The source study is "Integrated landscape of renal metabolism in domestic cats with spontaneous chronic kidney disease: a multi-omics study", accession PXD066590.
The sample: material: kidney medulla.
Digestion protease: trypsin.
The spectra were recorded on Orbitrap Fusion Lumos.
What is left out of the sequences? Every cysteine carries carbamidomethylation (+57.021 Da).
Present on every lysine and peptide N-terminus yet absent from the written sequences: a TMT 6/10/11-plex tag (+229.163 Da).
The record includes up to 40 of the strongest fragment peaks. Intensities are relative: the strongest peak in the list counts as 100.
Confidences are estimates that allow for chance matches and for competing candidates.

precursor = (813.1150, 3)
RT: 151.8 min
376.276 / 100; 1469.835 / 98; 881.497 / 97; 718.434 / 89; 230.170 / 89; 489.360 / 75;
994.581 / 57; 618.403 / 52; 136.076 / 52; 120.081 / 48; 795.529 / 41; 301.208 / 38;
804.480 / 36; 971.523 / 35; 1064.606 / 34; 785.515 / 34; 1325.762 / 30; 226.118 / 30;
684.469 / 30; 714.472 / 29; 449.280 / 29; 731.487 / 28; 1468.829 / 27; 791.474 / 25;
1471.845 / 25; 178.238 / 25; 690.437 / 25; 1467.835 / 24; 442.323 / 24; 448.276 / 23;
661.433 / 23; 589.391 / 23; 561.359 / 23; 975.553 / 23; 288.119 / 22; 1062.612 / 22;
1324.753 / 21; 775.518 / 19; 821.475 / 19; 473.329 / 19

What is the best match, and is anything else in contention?
VLFEYLPQNEDELELK
Certainty: 99%

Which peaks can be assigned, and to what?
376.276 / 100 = y1; 1469.835 / 98 = n/a; 881.497 / 97 = b5; 718.434 / 89 = b4; 230.170 / 89 = intact tag; 489.360 / 75 = y2;
994.581 / 57 = b6; 618.403 / 52 = y3; 136.076 / 52 = imm(Y); 120.081 / 48 = imm(F); 795.529 / 41 = n/a; 301.208 / 38 = n/a;
804.480 / 36 = n/a; 971.523 / 35 = n/a; 1064.606 / 34 = n/a; 785.515 / 34 = n/a; 1325.762 / 30 = n/a; 226.118 / 30 = internal PQ;
684.469 / 30 = n/a; 714.472 / 29 = n/a; 449.280 / 29 = n/a; 731.487 / 28 = y4; 1468.829 / 27 = n/a; 791.474 / 25 = n/a;
1471.845 / 25 = n/a; 178.238 / 25 = n/a; 690.437 / 25 = a4; 1467.835 / 24 = n/a; 442.323 / 24 = b2; 448.276 / 23 = n/a;
661.433 / 23 = n/a; 589.391 / 23 = b3; 561.359 / 23 = n/a; 975.553 / 23 = y6; 288.119 / 22 = n/a; 1062.612 / 22 = n/a;
1324.753 / 21 = n/a; 775.518 / 19 = n/a; 821.475 / 19 = n/a; 473.329 / 19 = n/a

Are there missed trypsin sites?
Missed cleavages: none.

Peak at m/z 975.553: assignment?
The peak at m/z 975.553 comes from y6, that is, the last 6 residues (DELELK), charge 1+.

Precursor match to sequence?
We calculate m/z 813.1137, so the error is +1.6 ppm.

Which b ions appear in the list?
b2, b3, b4, b5 and b6.